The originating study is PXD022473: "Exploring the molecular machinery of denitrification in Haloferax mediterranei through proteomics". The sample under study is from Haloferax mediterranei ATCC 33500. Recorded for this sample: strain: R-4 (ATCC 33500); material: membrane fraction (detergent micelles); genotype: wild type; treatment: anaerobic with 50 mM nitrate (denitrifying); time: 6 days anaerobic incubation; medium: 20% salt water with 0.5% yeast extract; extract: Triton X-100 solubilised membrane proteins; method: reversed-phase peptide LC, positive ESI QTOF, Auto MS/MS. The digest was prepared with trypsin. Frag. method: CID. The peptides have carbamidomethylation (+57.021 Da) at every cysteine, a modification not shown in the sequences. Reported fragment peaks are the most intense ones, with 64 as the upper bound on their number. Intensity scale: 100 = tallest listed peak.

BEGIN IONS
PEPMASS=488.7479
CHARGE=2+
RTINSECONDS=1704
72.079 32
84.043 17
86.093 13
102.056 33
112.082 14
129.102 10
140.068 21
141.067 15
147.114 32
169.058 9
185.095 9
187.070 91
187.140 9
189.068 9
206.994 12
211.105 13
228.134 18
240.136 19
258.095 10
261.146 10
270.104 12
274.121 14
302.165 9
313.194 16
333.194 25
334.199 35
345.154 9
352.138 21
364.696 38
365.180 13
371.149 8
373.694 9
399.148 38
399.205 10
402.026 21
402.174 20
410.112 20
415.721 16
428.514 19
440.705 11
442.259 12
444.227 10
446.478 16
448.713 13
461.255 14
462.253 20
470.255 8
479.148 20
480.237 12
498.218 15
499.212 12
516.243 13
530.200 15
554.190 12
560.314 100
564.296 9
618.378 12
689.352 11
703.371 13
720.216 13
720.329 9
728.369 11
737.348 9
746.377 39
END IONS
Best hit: ETGEVQWK - 90%
Theoretical neutral mass: 975.4662 Da | Matched intensity: 39% | Backbone bonds with an ion: 6 of 7 | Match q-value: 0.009 | Source protein: Catalase-peroxidase (perA, I3R5Q4)
Matched peaks: 72.079 = imm. V, 84.043 = imm. E-H2O, 102.056 = a1, 129.102 = y1-H2O, 147.114 = y1, 270.104 = b3-H2O, 333.194 = y2, 364.696 = y6-H2O++, 365.180 = y6-NH3++, 373.694 = y6++, 399.148 = b4-H2O, 444.227 = y3-NH3, 461.255 = y3, 498.218 = b5-H2O, 560.314 = y4, 689.352 = y5, 728.369 = y6-H2O, 746.377 = y6